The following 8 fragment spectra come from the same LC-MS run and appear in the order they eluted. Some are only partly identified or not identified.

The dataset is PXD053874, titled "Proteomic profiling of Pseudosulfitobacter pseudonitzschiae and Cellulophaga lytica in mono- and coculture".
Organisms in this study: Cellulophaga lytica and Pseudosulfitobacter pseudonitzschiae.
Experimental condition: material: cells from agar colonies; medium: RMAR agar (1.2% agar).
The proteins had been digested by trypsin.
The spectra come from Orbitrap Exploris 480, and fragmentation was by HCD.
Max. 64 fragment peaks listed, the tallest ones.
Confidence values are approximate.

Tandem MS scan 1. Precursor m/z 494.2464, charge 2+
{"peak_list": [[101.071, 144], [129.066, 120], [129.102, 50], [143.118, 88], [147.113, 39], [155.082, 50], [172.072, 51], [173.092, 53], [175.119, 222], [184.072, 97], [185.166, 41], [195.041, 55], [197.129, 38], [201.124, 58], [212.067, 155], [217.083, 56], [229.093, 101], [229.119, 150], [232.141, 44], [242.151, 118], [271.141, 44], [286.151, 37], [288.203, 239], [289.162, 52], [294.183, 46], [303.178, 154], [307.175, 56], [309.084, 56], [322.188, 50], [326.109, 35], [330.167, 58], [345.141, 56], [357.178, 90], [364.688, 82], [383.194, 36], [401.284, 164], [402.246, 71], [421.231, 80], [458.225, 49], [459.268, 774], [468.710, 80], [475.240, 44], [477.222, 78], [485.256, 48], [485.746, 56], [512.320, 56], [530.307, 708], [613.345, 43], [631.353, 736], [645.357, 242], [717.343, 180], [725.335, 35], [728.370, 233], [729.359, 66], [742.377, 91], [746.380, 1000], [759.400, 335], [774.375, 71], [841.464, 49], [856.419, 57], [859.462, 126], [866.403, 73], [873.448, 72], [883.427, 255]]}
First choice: NNNDEILR (high, 90%)
Labelled peaks: 175.119 y1 | 288.203 y2 | 401.284 y3 | 645.357 y5 | 759.400 y6 | 873.448 y7 | 229.093 b2 | 512.320 y4-H2O | 742.377 y6-NH3 | 856.419 y7-NH3 | 212.067 b2-NH3 | 326.109 b3-NH3
Looks chimeric with: GALDTAGVAGR, charge 2, m/z 494.27; its peaks: 129.066 b2 | 232.141 y2 | 242.151 b3 | 303.178 y3 | 357.178 b4 | 402.246 y4 | 458.225 b5 | 459.268 y5 | 530.307 y6 | 631.353 y7 | 746.380 y8 | 859.462 y9

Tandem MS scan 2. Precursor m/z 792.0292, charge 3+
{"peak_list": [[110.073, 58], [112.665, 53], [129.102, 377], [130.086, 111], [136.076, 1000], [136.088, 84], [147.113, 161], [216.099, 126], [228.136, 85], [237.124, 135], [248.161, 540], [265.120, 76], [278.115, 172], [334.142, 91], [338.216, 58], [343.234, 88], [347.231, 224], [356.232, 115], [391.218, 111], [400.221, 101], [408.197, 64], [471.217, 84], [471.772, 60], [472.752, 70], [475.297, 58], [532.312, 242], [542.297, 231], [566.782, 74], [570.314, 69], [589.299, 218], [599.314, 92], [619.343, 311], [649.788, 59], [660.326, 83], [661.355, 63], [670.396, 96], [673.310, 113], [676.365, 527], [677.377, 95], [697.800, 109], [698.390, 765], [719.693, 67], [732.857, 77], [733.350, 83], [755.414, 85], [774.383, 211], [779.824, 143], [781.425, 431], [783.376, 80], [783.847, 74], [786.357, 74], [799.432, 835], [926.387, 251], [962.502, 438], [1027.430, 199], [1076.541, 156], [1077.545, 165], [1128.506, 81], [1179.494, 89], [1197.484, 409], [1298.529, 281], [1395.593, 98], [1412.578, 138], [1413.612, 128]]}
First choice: unknown

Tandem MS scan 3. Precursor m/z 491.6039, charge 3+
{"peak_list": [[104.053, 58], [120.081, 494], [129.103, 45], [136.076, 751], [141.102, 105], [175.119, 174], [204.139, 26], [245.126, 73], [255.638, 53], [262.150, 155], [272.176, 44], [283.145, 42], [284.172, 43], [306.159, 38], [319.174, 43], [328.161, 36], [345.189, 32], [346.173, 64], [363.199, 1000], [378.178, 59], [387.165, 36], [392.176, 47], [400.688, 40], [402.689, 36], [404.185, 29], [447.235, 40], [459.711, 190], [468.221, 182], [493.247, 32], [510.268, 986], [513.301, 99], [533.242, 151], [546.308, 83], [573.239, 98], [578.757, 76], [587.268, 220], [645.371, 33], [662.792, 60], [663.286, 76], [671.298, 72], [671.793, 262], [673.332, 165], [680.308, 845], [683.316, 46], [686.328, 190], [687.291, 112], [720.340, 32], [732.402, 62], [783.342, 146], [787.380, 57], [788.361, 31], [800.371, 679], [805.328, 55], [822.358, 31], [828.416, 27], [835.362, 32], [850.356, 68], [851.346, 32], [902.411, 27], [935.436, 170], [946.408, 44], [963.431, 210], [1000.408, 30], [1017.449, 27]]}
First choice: DGVKIPMSVVYHK (moderate, 75%)
Labelled peaks: 284.172 y2 | 447.235 y3 | 546.308 y4 | 645.371 y5 | 732.402 y6 | 513.301 b5 | 828.416 b8 | 129.103 y1-H2O | 104.053 Imm-M | 136.076 Imm-Y
Looks chimeric with: IWRDDNYFTSR, charge 3, m/z 491.57; its peaks: 175.119 y1 | 262.150 y2 | 363.199 y3 | 510.268 y4 | 673.332 y5 | 686.328 b5 | 800.371 b6 | 963.431 b7

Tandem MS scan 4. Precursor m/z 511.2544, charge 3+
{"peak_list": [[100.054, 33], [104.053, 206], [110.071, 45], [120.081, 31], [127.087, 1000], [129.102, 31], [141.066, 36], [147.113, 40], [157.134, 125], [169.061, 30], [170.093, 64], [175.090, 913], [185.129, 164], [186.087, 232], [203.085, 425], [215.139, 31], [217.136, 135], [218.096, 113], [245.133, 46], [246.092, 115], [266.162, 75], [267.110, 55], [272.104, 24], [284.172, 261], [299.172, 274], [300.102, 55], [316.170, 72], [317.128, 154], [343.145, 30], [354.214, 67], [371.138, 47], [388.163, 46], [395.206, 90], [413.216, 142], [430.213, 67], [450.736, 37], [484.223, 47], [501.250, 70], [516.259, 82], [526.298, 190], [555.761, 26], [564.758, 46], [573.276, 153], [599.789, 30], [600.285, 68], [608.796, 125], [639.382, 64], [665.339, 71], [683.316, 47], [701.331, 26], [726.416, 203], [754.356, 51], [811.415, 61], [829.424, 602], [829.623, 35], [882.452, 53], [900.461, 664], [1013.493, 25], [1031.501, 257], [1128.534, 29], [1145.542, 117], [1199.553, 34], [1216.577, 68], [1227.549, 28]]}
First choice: unassigned

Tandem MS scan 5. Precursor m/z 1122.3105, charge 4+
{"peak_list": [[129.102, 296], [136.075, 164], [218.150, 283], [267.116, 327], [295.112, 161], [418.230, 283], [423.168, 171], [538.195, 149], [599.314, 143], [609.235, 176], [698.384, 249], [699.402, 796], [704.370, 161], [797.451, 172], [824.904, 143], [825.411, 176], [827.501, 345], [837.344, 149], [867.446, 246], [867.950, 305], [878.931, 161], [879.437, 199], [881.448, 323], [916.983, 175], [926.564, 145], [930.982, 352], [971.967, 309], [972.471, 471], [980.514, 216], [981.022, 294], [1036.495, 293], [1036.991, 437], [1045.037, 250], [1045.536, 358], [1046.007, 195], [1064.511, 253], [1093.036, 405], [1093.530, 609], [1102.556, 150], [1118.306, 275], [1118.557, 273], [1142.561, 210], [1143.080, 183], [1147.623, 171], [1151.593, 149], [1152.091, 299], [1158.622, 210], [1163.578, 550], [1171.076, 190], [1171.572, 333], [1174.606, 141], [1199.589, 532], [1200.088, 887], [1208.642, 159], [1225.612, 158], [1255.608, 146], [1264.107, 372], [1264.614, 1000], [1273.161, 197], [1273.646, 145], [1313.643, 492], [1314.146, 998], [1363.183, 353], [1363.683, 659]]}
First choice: unknown

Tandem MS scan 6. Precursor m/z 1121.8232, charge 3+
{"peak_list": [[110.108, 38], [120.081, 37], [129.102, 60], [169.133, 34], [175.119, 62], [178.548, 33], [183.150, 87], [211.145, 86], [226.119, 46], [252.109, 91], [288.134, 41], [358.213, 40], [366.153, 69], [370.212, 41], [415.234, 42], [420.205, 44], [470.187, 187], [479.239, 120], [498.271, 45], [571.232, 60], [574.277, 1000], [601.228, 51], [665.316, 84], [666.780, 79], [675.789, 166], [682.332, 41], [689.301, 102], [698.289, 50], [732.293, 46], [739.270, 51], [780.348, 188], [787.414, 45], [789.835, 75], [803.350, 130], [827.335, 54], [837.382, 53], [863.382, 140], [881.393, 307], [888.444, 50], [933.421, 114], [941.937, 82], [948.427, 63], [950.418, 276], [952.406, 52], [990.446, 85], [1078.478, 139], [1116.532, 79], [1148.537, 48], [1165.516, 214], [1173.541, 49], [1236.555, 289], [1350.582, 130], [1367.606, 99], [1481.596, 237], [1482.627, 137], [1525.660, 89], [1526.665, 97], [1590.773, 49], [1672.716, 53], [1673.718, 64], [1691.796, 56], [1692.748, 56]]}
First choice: unknown

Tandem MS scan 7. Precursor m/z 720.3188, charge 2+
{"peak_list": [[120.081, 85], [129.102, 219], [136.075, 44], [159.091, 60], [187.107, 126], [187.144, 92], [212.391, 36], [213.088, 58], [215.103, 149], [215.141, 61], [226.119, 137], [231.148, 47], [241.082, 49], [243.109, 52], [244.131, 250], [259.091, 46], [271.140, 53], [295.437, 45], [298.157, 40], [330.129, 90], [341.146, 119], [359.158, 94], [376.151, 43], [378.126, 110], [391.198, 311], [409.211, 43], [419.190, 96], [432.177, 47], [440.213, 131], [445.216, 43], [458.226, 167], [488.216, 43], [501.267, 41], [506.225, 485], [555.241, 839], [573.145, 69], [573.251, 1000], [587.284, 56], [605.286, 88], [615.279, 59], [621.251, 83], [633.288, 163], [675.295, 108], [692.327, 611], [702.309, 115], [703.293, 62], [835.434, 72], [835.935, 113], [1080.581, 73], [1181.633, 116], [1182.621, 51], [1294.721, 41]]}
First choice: no confident match

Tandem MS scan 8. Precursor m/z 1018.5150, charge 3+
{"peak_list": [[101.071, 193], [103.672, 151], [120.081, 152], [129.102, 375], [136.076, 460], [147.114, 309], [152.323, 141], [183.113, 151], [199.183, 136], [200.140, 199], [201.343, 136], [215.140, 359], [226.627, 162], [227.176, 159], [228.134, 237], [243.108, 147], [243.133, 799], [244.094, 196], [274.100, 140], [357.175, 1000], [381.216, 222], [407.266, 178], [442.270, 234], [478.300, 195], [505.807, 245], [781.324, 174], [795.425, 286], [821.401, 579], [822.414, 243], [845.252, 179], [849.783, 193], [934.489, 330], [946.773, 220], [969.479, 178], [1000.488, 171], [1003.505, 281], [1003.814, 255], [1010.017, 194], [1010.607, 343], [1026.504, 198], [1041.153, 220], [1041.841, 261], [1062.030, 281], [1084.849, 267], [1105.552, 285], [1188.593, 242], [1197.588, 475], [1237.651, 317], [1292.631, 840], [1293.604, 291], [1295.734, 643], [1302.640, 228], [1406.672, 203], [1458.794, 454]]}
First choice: no peptide assigned